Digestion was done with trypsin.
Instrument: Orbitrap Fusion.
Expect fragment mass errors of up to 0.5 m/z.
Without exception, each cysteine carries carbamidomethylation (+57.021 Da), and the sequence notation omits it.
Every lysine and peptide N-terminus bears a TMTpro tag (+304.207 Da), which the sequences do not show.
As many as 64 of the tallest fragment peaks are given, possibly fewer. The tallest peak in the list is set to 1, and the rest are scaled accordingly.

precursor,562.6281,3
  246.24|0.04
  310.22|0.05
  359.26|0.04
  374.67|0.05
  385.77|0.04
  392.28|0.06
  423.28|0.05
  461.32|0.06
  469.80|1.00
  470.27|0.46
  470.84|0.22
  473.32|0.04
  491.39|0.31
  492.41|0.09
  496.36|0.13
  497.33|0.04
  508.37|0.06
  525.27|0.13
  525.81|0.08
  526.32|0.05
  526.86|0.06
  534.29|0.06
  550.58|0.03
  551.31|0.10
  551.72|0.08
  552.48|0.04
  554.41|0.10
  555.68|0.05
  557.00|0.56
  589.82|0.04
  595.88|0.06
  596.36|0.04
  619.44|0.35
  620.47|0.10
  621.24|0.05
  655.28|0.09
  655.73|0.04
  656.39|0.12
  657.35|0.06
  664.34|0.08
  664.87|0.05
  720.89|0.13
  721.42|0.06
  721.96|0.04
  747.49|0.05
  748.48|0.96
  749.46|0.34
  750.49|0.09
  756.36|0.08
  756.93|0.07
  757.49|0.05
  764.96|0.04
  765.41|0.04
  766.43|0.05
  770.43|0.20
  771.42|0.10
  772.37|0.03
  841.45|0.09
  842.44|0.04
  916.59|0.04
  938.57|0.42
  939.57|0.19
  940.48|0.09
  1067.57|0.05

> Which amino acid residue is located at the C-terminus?
R = arginine.

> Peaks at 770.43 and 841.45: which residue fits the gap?
The spacing comes out at 71.02. That corresponds to alanine (A), residue mass 71.04.

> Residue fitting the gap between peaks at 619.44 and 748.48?
The spacing of 129.04 matches glutamate (E), whose residue mass is 129.04.

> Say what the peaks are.
y_2 at 246.24; y_3 at 359.26; y_4 at 496.36; y_5 at 656.39; y_6 at 770.43; y_6^2 at 385.77; y_7 at 841.45; y_8 at 938.57; y_8^2 at 469.80; y_9 at 1067.57; y_9^2 at 534.29; b_1 at 392.28; b_2 at 491.39; b_3 at 619.44; b_4 at 748.48; b_6 at 916.59; b_8^2 at 595.88; b_9^2 at 664.34; b_10^2 at 720.89; b_11^2 at 756.36; y_9-H2O^2 at 525.27; b_2-H2O at 473.32; b_9-H2O^2 at 655.28; p-H2O^3 at 557.00; b_2+i at 492.41; y_4+i at 497.33; b_3+i at 620.47; y_5+i at 657.35; b_4+i at 749.46; y_6+i at 771.42; y_7+i at 842.44; y_8+i at 939.57

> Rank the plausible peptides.
SVQEPANCHLAR
Confidence in the match: 99%

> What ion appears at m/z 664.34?
The signal at m/z 664.34 is annotated b_9^2: the first 9 residues (SVQEPANCH), charge 2+.

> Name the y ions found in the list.
y2, y3, y4, y5, y6, y7, y8 and y9.